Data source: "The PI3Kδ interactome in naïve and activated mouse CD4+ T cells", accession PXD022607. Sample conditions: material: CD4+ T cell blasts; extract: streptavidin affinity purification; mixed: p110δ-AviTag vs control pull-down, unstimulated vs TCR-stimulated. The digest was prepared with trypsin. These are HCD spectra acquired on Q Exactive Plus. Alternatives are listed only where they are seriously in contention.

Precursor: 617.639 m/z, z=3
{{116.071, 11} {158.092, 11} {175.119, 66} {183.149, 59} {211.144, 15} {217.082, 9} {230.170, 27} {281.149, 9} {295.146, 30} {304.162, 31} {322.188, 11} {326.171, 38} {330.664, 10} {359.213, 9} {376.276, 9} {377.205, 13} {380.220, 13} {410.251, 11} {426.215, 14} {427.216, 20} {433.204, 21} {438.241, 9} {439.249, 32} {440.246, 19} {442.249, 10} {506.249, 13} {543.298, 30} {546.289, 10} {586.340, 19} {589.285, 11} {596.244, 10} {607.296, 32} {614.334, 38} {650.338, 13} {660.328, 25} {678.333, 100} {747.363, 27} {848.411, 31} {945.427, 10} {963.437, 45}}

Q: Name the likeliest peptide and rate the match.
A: [TMT6plex]-M[Oxidation]ETAPIDTSNIEER
Confidence: 0.90

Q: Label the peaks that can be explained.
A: y1-NH3+ = 158.09, y1+ = 175.12, internal PI-CO = 183.15, internal PI = 211.14, internal DT = 217.08, cleaved tag = 230.17, y2+ = 304.16, internal PID = 326.17, b1+ = 377.21, internal PIDT = 427.22, y3+ = 433.20, b2-CH4SO+ = 442.25, b2+ = 506.25, b3-CH4SO+ = 543.30, y4+ = 546.29, b3-H2O+ = 589.29, b3+ = 607.30, b4-CH4SO+ = 614.33, a4+ = 650.34, y5+ = 660.33, b4+ = 678.33, y6+ = 747.36, y7+ = 848.41, y8-H2O+ = 945.43, y8+ = 963.44

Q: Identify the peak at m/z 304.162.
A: That's y2+ at m/z 304.162, in other words the last 2 residues (ER), charge 1+.